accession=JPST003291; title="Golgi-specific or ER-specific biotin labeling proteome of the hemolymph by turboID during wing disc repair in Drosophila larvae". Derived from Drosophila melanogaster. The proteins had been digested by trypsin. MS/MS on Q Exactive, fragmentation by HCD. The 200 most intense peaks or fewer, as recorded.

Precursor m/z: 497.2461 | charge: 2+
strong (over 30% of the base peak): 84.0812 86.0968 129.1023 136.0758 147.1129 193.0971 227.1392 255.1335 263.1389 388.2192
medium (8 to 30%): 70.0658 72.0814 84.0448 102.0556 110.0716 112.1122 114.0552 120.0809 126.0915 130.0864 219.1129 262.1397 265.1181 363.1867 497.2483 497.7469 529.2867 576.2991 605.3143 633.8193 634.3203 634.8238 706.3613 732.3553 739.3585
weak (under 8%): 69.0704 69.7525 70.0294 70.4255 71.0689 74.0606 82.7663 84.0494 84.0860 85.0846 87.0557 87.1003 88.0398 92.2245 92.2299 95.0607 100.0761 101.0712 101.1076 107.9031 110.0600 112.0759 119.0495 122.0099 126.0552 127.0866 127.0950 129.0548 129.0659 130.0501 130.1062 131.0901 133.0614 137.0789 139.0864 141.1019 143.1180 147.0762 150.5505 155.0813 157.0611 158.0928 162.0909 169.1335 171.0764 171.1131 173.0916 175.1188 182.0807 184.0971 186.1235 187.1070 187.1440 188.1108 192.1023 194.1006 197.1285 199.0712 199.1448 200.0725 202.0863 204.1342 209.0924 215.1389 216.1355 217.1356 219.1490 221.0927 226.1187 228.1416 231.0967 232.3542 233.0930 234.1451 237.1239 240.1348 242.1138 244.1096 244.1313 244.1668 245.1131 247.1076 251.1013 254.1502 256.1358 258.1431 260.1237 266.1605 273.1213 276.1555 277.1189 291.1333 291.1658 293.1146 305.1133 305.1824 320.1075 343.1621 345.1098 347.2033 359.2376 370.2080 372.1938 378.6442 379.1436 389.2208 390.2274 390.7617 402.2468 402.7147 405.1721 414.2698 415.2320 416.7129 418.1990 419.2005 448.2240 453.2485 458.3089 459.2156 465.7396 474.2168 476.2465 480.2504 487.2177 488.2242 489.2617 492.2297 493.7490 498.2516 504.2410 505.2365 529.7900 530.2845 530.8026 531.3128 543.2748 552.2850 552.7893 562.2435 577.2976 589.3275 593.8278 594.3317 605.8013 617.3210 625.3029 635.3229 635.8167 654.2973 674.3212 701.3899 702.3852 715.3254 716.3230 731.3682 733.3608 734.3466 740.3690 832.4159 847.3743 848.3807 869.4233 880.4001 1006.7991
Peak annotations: imm P = 70.0658, imm P 13C = 71.0689, imm T = 74.0606, imm K-NH3 = 84.0812, imm K-NH3 13C = 85.0846, imm L/I = 86.0968, imm L/I 13C = 87.1003, imm D = 88.0398, imm K = 101.1076, a1 = 112.1122, PG-CO internal = 127.0866, y1-H2O = 129.1023, y1-NH3 = 130.0864, y1-H2O 13C = 130.1062, y1-NH3 13C = 131.0901, imm Y = 136.0758, imm Y 13C = 137.0789, y1 = 147.1129, PG internal = 155.0813, y2-H2O = 216.1355, a2 = 227.1392, a2 13C = 228.1416, YS-H2O internal = 233.0930, y2 = 234.1451, b2-H2O = 237.1239, PGS internal = 242.1138, YS internal = 251.1013, b2 = 255.1335, b2 13C = 256.1358, y3 = 291.1658, STPG internal = 343.1621, y4-H2O = 370.2080, y4 = 388.2192, y4 13C = 389.2208, y4 13C2 = 390.2274, b3 = 418.1990, b3 13C = 419.2005, b4-H2O = 487.2177, b4-H2O 13C = 488.2242, y5 = 489.2617, prec 2+ = 497.2483, prec 2+ 13C = 497.7469, prec 2+ 13C2 = 498.2516, b4 = 505.2365, y6 = 576.2991, y6 13C = 577.2976, y7 = 739.3585, b8 = 847.3743, b8 13C = 848.3807
Suggested sequence: (+26)-LDYSTPGSK
Confidence: 90%
PTMs: an acetaldehyde adduct on the N-terminus | Explained intensity: 48% | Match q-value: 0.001 | Neutral mass: 992.478 Da